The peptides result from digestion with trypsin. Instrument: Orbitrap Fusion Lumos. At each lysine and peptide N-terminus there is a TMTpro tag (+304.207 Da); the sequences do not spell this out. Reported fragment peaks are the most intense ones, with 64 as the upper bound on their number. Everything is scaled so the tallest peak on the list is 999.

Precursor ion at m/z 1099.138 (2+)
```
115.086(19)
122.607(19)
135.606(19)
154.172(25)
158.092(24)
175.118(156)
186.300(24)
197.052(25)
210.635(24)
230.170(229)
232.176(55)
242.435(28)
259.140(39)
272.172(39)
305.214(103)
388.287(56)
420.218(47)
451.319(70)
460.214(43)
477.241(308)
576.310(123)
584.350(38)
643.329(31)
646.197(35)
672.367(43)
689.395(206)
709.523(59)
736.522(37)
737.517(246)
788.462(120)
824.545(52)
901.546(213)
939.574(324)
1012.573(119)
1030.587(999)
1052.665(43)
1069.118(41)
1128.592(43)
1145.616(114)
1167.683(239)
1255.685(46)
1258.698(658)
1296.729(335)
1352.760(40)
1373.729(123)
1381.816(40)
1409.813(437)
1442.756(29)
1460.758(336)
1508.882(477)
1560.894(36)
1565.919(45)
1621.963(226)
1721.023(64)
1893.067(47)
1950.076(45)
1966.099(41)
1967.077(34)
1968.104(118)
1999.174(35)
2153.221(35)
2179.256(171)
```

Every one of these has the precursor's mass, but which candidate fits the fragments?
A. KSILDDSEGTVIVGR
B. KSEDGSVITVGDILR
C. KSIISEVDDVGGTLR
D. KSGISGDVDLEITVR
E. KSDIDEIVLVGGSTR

E, peptide KSDIDEIVLVGGSTR. Matched ions (b and y): 6 for A, 5 for B, 5 for C, 5 for D and 22 for E.

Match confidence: 0.99
Labelled peaks:
ion	m/z
y_1 +R	175.118
y_4 +GST	420.218
y_5 +G	477.241
y_6 +V	576.310
y_7 +L	689.395
y_8 +V	788.462
y_9 +I	901.546
y_10 +E	1030.587
y_11 +D	1145.616
y_12 +I	1258.698
y_13 +D	1373.729
y_14 +S	1460.758
b_1 +K	737.517
b_2 +S	824.545
b_3 +D	939.574
b_4 +I	1052.665
b_5 +D	1167.683
b_6 +E	1296.729
b_7 +I	1409.813
b_8 +V	1508.882
b_9 +L	1621.963
b_10 +V	1721.023
y_1-17	158.092
y_2-17	259.140
y_5-17	460.214
y_7-17	672.367
y_10-18	1012.573
y_11-17	1128.592
y_14-18	1442.756
a_1	709.523
a_7	1381.816
whole tag	305.214